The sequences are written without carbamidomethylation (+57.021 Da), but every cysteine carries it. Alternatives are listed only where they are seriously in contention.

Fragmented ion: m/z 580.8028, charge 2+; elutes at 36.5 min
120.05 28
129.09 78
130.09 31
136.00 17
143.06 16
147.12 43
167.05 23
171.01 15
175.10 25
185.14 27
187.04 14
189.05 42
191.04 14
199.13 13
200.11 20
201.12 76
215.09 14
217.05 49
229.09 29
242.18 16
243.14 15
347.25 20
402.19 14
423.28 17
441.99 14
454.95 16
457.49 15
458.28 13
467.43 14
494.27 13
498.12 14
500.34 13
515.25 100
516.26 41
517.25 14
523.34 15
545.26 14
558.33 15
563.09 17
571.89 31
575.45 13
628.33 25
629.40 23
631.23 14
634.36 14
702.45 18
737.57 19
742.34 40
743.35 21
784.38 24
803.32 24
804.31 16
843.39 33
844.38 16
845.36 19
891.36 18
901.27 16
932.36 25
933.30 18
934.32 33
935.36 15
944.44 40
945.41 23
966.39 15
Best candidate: DLETAHYAIK [99%]
Modifications: none
Formula: C52H81N13O17
Calculated mass: 1159.5873 Da
Explained intensity: 30%
Cleavages seen: 8 of 9
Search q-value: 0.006
Neutral mass: 1159.591 Da
Order taken from the database: Y7-A8
Identified fragments:
120.05 28 unassigned
129.09 78 y(1)-H2O
130.09 31 unassigned
136.00 17 imm(Y)
143.06 16 unassigned
147.12 43 y(1)
167.05 23 unassigned
171.01 15 unassigned
175.10 25 unassigned
185.14 27 unassigned
187.04 14 unassigned
189.05 42 unassigned
191.04 14 unassigned
199.13 13 unassigned
200.11 20 unassigned
201.12 76 a(2)
215.09 14 unassigned
217.05 49 unassigned
229.09 29 b(2)
242.18 16 y(2)-H2O
243.14 15 unassigned
347.25 20 unassigned
402.19 14 y(7) 2+
423.28 17 unassigned
441.99 14 unassigned
454.95 16 unassigned
457.49 15 unassigned
458.28 13 unassigned
467.43 14 unassigned
494.27 13 y(4)
498.12 14 unassigned
500.34 13 unassigned
515.25 100 unassigned
516.26 41 unassigned
517.25 14 unassigned
523.34 15 y(9) 2+
545.26 14 unassigned
558.33 15 unassigned
563.09 17 unassigned
571.89 31 prec-H2O 2+
575.45 13 unassigned
628.33 25 unassigned
629.40 23 unassigned
631.23 14 y(5)
634.36 14 unassigned
702.45 18 y(6)
737.57 19 unassigned
742.34 40 unassigned
743.35 21 unassigned
784.38 24 unassigned
803.32 24 y(7)
804.31 16 y(7) isotope
843.39 33 unassigned
844.38 16 unassigned
845.36 19 unassigned
891.36 18 unassigned
901.27 16 b(8)
932.36 25 y(8)
933.30 18 y(8) isotope
934.32 33 unassigned
935.36 15 unassigned
944.44 40 unassigned
945.41 23 unassigned
966.39 15 unassigned

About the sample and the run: Organism of origin: Exaiptasia diaphana. Sample conditions: material: host tissue fraction (symbionts removed). The enzyme used for digestion was trypsin. Recorded with HCD fragmentation (instrument: Orbitrap Fusion Lumos). Expect fragment mass errors of up to 0.5 m/z.